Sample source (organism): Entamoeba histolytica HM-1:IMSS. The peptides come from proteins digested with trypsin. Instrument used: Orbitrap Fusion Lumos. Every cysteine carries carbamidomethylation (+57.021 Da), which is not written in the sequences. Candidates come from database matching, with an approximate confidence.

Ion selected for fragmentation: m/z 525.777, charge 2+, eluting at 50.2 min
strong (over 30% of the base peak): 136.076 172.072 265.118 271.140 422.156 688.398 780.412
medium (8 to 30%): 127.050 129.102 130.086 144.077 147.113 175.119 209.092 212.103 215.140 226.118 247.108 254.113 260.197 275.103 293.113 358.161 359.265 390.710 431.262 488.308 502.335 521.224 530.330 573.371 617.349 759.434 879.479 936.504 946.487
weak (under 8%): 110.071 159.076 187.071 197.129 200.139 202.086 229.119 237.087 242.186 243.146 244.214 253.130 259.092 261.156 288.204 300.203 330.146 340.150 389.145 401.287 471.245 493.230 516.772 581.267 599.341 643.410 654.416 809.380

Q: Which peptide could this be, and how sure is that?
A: NGVYEEVLK, probability 0.99

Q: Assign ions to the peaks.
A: 147.113 y(1), 260.197 y(2), 359.265 y(3), 488.308 y(4), 617.349 y(5), 780.412 y(6), 390.710 y(6)^2, 879.479 y(7), 936.504 y(8), 172.072 b(2), 271.140 b(3), 129.102 y(1)-H2O, 130.086 y(1)-NH3, 242.186 y(2)-H2O, 599.341 y(5)-H2O, 253.130 b(3)-H2O, 254.113 b(3)-NH3, 144.077 a(2), 243.146 a(3), 516.772 prec-H2O^2, 229.119 int EV, 259.092 int EE, 265.118 int YE-CO, 275.103 int YE-H2O, 293.113 int YE, 422.156 int YEE, 521.224 int VYEE, 136.076 Imm-Y
Likely also present: EIDINEYR (2+, m/z 526.26): 175.119 y(1), 358.161 b(3), 471.245 b(4), 581.267 y(4), 809.380 y(6)